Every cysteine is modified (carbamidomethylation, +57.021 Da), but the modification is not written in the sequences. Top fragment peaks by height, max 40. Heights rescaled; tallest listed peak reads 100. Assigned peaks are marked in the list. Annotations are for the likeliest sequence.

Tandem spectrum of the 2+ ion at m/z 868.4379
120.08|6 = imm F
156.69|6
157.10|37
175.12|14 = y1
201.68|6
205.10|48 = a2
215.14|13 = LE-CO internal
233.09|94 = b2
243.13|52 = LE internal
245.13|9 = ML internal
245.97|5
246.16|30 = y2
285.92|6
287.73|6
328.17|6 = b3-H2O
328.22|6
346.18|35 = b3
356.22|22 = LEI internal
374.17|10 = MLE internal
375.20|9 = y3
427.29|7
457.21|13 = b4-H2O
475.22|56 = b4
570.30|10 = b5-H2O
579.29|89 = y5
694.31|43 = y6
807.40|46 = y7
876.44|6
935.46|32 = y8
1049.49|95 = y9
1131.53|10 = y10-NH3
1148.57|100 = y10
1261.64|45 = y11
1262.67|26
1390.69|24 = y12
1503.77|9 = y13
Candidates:
#1 TMLEIVNQLDGFEAR (0.99)
Modifications: none | Molecular formula: C75H122N20O25S | Precursor mass error: +0.1 ppm | Cleavages seen: 12 of 14 | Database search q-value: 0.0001 | Protein match: Putative 26S proteasome regulatory subunit 7 (TGGT1_277500, S7WFK2) | Residues: 341-355 | Organism: Toxoplasma gondii | Neutral mass: 1734.861 Da | Order taken from the database: T1-M2, G11-F12

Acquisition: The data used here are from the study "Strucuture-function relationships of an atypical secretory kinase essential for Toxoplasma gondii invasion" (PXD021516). The sample analysed here came from Toxoplasma gondii GT1. For digestion, trypsin was used. Source instrument: Q Exactive Plus.